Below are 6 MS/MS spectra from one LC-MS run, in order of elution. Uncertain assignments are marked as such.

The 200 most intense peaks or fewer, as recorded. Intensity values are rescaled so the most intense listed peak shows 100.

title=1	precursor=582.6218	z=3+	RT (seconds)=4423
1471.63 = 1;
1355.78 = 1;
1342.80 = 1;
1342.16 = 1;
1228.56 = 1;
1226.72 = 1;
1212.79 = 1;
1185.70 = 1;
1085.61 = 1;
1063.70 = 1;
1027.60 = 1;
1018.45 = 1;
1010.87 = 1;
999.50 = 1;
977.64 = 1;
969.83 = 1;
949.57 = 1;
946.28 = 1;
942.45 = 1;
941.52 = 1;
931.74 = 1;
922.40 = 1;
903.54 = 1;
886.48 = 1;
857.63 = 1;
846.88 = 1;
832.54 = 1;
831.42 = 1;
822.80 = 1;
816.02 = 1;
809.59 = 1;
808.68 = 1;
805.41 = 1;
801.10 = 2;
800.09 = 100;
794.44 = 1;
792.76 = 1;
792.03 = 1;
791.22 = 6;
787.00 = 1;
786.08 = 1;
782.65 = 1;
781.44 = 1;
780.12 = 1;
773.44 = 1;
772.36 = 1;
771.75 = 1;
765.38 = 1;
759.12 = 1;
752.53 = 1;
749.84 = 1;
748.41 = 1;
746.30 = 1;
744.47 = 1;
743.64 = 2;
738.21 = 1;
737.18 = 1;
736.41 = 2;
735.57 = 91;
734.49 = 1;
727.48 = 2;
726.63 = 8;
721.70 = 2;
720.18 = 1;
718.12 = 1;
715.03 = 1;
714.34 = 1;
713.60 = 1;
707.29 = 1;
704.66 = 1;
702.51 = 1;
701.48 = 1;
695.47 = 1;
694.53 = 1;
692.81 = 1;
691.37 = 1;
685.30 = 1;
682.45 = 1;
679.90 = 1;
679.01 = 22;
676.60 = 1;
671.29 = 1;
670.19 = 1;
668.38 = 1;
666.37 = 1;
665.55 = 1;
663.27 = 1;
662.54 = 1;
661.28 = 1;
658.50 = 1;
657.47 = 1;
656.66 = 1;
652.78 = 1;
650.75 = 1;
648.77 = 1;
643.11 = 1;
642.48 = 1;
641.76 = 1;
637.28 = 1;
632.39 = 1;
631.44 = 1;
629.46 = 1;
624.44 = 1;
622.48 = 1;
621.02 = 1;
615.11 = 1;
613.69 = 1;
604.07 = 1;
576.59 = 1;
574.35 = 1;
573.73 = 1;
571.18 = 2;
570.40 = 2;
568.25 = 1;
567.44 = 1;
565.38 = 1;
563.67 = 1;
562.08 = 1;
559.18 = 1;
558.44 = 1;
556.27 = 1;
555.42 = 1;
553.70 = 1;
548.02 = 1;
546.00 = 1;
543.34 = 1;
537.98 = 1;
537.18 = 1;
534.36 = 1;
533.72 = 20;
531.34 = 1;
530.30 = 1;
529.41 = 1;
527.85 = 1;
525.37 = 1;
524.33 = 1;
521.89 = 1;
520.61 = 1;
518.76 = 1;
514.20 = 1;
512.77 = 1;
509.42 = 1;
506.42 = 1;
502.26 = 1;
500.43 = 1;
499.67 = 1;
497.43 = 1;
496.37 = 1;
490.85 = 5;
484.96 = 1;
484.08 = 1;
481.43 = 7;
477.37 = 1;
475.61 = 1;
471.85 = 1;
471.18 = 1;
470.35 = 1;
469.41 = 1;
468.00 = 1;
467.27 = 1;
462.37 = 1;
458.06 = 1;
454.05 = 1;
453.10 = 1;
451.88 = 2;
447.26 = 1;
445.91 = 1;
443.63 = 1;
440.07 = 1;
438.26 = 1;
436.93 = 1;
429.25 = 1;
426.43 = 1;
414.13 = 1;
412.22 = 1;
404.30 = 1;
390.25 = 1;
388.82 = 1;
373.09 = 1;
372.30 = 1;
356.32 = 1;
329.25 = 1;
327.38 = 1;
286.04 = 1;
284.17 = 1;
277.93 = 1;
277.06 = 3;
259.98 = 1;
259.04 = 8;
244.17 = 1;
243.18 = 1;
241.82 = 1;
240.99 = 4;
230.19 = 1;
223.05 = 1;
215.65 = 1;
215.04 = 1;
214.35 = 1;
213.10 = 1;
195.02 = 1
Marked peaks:
277.06 → y_2 +EE
735.57 → b_12++
490.85 → b_12+++
800.09 → b_13++ +E
533.72 → b_13+++
259.04 → y_2-H2O
726.63 → b_12-H2O++
679.01 → b_11++ or y_11-H2O++
Proposed peptide: KDKEGVFHTQWIEE 0.90
Precursor mass error: +0.9 ppm

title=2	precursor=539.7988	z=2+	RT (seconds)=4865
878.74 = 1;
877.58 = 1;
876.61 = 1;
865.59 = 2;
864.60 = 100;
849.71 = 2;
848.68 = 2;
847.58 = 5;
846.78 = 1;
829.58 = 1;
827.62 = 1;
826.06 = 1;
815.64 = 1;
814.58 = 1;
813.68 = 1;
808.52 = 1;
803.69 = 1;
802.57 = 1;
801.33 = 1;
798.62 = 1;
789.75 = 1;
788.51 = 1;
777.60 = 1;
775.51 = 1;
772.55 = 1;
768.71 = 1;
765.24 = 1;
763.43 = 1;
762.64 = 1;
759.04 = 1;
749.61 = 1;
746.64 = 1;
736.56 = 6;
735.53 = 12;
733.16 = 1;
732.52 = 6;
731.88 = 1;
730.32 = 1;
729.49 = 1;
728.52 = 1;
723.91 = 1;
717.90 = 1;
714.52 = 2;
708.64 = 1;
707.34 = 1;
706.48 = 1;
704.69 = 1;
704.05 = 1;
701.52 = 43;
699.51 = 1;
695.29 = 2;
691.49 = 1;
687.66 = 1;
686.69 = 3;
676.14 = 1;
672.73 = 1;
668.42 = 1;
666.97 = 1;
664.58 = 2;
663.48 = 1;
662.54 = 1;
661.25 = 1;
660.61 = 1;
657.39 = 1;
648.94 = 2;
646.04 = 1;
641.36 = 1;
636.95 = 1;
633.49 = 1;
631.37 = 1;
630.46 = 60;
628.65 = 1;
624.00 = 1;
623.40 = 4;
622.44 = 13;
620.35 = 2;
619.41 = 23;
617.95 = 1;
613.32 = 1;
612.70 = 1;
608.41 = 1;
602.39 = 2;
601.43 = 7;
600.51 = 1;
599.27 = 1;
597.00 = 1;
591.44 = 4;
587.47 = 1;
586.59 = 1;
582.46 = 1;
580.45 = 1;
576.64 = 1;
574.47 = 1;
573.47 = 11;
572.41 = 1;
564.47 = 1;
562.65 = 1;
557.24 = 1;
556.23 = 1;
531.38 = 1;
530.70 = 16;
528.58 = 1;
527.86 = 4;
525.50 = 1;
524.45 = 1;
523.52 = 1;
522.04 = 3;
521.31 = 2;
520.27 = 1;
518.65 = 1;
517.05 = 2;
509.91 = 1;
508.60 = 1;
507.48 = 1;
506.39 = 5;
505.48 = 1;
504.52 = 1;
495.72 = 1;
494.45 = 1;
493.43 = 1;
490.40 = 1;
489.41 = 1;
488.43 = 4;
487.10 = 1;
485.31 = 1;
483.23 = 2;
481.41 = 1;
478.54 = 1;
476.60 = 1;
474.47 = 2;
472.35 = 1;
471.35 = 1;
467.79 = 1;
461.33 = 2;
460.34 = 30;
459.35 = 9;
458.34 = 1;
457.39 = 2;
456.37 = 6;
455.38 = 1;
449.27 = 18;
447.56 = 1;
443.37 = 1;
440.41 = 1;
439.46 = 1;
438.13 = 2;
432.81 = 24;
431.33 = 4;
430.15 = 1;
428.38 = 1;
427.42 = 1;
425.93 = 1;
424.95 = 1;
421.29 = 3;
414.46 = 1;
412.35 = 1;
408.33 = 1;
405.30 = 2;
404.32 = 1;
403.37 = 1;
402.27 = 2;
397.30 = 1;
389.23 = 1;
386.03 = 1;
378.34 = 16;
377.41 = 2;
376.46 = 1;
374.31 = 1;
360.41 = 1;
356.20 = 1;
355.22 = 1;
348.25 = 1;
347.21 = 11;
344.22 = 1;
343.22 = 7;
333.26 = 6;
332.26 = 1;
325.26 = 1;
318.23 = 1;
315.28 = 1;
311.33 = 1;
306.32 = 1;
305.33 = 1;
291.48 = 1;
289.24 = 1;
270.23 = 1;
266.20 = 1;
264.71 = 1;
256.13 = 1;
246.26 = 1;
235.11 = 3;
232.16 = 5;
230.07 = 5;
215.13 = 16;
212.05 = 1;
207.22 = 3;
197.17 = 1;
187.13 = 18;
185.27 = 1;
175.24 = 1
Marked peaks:
232.16 → y_2 +GR
347.21 → y_3 +D
460.34 → y_4 +I
573.47 → y_5 +I
630.46 → y_6 +G
701.52 → y_7 +A
864.60 → y_8 +Y
432.81 → y_8++
378.34 → b_3 +TLY
449.27 → b_4 +A
506.39 → b_5 +G
619.41 → b_6 +I
732.52 → b_7 +I
847.58 → b_8 +D
431.33 → b_4-H2O
488.43 → b_5-H2O
601.43 → b_6-H2O
187.13 → a_2
421.29 → a_4
591.44 → a_6
215.13 → b_2 or y_2-NH3
530.70 → precursor-H2O++
461.33 → y_4 isotope
489.41 → b_5-H2O isotope
507.48 → b_5 isotope
574.47 → y_5 isotope
602.39 → b_6-H2O isotope
620.35 → b_6 isotope
631.37 → y_6 isotope
848.68 → b_8 isotope
865.59 → y_8 isotope
Proposed peptide: TLYAGIIDGR 0.99
Precursor mass error: +1.1 ppm

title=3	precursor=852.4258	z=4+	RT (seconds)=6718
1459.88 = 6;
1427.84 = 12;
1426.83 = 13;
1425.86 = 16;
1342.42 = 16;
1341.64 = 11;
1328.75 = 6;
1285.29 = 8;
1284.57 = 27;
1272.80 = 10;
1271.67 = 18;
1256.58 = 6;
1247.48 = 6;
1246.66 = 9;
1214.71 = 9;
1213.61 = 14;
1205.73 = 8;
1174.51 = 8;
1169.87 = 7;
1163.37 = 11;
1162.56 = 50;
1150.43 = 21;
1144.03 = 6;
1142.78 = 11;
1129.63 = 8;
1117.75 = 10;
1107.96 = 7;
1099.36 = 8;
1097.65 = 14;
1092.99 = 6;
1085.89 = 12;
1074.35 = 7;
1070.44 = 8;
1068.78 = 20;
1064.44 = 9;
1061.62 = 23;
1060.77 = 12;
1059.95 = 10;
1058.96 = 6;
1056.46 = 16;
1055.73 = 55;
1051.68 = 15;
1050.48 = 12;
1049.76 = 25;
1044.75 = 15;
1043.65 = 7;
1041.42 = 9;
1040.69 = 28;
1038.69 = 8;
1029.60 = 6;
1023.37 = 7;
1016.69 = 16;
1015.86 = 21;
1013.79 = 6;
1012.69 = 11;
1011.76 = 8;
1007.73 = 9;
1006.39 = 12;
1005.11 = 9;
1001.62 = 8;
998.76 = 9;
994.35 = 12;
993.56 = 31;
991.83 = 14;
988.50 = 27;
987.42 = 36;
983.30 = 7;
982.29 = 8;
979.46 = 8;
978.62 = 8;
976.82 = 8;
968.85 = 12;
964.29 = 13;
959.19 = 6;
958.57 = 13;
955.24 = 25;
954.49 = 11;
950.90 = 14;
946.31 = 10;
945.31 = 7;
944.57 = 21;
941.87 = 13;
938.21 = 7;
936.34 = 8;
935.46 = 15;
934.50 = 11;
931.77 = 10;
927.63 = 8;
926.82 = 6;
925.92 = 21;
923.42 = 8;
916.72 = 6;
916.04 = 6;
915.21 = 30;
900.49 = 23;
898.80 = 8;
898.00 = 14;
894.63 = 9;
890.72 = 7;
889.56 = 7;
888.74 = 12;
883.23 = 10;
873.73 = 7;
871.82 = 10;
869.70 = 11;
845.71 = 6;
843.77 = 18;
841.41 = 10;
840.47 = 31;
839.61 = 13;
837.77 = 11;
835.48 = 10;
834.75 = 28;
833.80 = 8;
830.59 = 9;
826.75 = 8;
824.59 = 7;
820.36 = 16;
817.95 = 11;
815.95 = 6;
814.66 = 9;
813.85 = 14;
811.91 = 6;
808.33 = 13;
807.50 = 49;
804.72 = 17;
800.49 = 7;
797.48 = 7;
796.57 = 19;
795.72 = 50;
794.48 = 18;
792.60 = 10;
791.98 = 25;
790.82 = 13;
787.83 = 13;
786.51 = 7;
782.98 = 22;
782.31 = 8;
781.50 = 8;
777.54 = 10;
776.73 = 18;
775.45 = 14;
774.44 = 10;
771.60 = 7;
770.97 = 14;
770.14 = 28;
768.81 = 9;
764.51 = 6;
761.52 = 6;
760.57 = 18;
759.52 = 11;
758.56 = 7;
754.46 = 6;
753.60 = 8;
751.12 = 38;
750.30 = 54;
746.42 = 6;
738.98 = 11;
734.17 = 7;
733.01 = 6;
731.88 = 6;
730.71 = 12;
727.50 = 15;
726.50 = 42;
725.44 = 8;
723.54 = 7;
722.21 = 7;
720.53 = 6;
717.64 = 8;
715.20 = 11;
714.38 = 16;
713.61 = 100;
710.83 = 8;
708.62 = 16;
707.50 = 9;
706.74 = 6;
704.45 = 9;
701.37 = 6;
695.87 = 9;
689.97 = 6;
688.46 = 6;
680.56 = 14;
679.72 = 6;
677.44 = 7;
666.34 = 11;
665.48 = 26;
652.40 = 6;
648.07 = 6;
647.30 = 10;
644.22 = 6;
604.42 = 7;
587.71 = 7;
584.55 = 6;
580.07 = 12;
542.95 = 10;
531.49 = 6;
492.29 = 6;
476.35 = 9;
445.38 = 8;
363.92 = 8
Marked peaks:
445.38 → y_4
726.50 → y_7 +PAI
840.47 → y_8 +N
915.21 → y_17++
958.57 → y_18++ +S
1068.78 → y_20++ +YG
1061.62 → b_8
1271.67 → b_10 +PI
898.00 → b_15++
954.49 → b_16++ +L
750.30 → y_14++ or y_21+++
987.42 → y_9 or y_19++
727.50 → y_7 isotope
841.41 → y_8 isotope
1272.80 → b_10 isotope
Proposed peptide: LYESNKYYPIYGSSELGKDDPFNPAIALNK 0.99
Precursor mass error: -0.8 ppm

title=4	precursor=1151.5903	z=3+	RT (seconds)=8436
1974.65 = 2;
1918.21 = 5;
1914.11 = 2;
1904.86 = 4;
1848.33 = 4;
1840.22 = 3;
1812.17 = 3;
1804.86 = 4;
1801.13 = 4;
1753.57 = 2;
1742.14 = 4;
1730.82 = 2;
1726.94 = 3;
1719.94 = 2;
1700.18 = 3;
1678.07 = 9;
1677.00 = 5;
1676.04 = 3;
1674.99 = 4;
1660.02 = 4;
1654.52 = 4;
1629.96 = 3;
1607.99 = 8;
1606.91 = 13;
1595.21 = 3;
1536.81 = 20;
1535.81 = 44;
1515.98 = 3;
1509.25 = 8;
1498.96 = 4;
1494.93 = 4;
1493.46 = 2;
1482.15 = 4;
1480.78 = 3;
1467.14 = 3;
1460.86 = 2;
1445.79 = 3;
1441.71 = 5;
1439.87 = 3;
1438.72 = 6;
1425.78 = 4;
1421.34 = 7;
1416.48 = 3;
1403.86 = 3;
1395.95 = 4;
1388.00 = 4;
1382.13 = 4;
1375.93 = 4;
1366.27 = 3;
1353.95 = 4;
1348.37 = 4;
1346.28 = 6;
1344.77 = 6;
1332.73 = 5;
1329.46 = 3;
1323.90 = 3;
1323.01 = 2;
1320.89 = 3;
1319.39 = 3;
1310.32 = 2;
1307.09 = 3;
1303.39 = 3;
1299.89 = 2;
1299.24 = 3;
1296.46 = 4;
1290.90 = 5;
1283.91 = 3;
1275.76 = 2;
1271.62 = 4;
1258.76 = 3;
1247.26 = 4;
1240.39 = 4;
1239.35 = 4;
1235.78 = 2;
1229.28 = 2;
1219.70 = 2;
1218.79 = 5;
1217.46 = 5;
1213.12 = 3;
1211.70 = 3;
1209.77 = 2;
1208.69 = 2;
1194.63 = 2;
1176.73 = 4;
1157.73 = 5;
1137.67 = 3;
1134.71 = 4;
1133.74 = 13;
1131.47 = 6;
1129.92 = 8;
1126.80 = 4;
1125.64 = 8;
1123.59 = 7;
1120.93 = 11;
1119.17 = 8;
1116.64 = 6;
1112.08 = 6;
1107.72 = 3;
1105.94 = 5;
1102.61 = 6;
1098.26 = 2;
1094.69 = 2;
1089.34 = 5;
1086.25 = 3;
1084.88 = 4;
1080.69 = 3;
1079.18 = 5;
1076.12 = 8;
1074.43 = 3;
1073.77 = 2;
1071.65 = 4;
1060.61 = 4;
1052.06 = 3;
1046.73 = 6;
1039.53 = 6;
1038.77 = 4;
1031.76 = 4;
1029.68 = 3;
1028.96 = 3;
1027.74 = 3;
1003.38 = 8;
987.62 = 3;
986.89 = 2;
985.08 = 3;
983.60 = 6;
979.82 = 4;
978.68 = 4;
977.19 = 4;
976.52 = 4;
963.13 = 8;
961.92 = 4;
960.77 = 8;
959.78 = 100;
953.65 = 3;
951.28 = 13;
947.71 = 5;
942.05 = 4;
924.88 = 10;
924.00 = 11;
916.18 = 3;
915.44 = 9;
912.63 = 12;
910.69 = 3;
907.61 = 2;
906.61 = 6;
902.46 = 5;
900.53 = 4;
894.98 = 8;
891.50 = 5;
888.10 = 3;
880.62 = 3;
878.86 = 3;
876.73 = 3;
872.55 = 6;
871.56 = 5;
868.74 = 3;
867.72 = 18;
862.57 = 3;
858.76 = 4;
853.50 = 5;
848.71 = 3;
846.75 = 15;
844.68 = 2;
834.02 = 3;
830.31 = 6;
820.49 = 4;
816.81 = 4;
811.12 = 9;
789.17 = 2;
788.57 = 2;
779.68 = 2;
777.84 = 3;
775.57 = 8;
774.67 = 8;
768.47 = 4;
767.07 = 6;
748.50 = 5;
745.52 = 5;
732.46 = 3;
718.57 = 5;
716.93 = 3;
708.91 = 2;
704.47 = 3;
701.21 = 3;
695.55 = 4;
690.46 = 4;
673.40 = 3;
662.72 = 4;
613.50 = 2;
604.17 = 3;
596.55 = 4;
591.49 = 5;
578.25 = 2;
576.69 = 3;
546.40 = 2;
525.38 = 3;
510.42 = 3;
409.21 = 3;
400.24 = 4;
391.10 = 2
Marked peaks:
912.63 → y_7
983.60 → y_8 +A
1275.76 → y_10 +EY
1438.72 → y_11 +Y
1535.81 → y_12 +P
1606.91 → y_13 +A
1719.94 → y_14 +I
591.49 → b_5
704.47 → b_6 +L
811.12 → b_16++
867.72 → b_17++ +L
924.00 → b_18++ +I
1918.21 → b_19 +A
959.78 → b_19++
915.44 → b_18-H2O++
775.57 → b_7 or b_15++
1439.87 → y_11 isotope
1536.81 → y_12 isotope
1607.99 → y_13 isotope
Proposed peptide: SKLDFLANAPHQGVAALIAPYEYADFDQFLK 0.90
Precursor mass error: +1.1 ppm

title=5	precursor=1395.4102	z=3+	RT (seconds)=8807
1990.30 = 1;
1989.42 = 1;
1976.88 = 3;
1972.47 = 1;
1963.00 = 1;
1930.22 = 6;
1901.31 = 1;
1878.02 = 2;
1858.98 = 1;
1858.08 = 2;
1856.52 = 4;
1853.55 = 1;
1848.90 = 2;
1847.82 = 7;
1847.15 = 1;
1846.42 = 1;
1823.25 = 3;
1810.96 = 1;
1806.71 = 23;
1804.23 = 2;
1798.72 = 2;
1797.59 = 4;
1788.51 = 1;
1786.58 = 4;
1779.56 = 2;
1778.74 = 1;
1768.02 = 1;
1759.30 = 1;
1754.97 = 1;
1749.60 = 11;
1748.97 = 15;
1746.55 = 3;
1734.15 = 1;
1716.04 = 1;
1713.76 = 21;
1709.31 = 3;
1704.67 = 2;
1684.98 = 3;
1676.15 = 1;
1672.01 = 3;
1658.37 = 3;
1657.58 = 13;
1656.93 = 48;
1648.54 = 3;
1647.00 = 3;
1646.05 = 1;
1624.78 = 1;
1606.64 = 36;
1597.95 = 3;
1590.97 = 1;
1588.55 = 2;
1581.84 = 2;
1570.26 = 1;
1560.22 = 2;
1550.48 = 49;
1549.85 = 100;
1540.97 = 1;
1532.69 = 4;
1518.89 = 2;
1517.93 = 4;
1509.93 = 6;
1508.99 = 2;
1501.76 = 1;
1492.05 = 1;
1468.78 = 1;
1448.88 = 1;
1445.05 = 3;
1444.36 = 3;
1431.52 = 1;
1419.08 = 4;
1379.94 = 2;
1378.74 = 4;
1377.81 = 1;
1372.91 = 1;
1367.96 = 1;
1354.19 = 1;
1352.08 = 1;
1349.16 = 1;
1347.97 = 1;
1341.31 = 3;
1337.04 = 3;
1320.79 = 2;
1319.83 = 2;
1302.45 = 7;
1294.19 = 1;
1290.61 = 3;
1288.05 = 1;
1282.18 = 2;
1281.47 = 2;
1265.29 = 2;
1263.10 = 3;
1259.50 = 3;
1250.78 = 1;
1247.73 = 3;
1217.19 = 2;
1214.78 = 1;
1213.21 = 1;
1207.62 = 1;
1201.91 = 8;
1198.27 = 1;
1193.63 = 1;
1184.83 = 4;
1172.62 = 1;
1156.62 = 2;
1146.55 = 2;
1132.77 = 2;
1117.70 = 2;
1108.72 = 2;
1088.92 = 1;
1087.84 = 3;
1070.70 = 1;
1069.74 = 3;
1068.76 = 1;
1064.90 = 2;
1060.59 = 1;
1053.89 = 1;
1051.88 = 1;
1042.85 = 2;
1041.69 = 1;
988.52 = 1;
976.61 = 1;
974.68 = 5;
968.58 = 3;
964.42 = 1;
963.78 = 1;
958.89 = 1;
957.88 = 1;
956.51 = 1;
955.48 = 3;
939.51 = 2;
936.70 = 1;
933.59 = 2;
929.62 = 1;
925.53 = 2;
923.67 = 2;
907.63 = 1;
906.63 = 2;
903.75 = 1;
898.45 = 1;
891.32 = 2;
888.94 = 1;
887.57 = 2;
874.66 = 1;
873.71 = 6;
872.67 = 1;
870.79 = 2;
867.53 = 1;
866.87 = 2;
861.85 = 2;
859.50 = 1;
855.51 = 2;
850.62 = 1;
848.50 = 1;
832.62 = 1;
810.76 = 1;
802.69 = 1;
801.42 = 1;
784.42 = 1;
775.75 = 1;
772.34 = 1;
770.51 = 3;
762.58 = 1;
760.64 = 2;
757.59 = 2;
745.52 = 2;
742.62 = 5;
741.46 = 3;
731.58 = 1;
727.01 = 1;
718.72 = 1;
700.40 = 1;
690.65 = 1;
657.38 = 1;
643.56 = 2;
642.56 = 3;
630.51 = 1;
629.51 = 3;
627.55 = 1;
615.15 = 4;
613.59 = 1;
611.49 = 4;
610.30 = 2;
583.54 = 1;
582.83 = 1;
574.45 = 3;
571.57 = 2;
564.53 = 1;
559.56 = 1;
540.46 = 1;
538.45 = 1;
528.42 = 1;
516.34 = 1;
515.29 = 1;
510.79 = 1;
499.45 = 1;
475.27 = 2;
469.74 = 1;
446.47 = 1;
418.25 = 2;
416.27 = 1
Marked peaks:
629.51 → y_5
1201.91 → y_23++
1444.36 → y_28++
574.45 → b_5
760.64 → b_7 +DA
873.71 → b_8 +L
974.68 → b_9 +T
1087.84 → b_10 +L
1184.83 → b_11 +P
855.51 → b_8-H2O
1069.74 → b_10-H2O
1823.25 → b_18-NH3
630.51 → y_5 isotope
874.66 → b_8 isotope
1070.70 → b_10-H2O isotope
1088.92 → b_10 isotope
Proposed peptide: AQQFVDALTLPLVSVSLGGVETILSHPATMSHAALPEEVR 0.90
Precursor mass error: +2.4 ppm

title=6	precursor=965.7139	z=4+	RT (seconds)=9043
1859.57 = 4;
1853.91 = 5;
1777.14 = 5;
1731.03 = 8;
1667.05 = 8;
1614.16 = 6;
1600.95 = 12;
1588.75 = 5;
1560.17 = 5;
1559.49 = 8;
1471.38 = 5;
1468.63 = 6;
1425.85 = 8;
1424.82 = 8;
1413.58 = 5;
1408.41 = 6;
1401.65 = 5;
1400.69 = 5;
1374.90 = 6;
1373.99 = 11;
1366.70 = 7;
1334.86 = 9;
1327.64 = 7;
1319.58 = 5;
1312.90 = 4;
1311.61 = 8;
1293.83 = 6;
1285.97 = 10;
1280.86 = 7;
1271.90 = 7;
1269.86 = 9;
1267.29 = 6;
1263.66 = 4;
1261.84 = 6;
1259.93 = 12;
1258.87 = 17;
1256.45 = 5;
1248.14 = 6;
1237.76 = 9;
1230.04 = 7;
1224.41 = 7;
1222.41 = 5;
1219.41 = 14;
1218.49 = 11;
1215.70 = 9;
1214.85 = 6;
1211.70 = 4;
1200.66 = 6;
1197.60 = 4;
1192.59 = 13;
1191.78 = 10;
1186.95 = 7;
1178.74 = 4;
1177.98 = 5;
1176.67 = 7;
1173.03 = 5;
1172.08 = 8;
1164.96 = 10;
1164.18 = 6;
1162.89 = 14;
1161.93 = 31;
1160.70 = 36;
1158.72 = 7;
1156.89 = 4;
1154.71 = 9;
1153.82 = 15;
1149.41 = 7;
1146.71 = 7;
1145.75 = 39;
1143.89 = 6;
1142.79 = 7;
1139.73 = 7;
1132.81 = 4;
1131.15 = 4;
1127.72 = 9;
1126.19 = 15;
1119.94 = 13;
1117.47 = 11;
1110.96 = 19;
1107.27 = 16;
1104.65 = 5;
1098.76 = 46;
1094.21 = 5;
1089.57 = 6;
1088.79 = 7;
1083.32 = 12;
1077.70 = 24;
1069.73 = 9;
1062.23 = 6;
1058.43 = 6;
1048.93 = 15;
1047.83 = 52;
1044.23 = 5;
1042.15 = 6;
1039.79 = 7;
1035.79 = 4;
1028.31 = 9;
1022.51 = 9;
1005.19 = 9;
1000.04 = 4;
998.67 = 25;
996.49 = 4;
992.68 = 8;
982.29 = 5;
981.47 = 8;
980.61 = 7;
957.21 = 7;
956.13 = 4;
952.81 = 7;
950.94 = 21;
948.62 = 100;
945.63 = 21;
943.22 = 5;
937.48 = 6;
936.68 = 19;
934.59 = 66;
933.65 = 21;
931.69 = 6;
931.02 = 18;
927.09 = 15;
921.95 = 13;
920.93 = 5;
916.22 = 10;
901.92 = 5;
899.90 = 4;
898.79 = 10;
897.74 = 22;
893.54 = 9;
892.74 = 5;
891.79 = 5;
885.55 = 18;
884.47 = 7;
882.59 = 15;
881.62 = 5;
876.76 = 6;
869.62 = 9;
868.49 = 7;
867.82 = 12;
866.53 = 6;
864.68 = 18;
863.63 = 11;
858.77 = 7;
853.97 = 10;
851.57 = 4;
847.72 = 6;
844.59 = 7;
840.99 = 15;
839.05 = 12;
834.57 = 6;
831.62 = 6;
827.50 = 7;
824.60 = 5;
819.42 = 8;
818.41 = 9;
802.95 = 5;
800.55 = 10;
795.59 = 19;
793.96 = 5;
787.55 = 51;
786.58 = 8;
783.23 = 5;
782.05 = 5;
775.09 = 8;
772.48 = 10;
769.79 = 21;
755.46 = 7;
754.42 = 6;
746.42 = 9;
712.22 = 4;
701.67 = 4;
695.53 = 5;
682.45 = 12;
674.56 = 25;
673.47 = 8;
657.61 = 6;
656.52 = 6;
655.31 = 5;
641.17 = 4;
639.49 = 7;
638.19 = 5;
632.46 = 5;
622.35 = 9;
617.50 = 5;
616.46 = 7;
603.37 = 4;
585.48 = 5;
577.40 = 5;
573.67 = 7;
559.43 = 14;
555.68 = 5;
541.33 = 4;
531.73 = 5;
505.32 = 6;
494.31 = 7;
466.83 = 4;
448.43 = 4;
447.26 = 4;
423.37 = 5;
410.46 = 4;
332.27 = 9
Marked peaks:
632.46 → y_5
795.59 → y_6 +Y
882.59 → y_7 +S
1098.76 → y_9 +SE
505.32 → b_4
818.41 → b_7 +SLI
933.65 → b_8 +D
1132.81 → b_11 +AGA
1261.84 → b_12 +E
1424.82 → b_13 +Y
1005.19 → b_18++
800.55 → b_7-H2O
Proposed peptide: EVFESLIDAGAEYIQVDEPILVTDDSESYENITR 0.60; else something unlisted 0.40

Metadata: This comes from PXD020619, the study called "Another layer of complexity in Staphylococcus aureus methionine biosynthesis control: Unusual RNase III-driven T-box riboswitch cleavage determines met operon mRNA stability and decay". The sample was sourced from Staphylococcus aureus subsp. aureus str. Newman. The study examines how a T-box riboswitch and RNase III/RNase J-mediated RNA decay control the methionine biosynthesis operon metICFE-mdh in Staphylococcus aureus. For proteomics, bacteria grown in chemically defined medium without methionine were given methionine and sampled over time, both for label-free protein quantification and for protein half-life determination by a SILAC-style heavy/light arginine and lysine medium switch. Proteins were subjected to digestion with trypsin. Ion dissociation was performed by CID. Fragment tolerance: 0.5 m/z.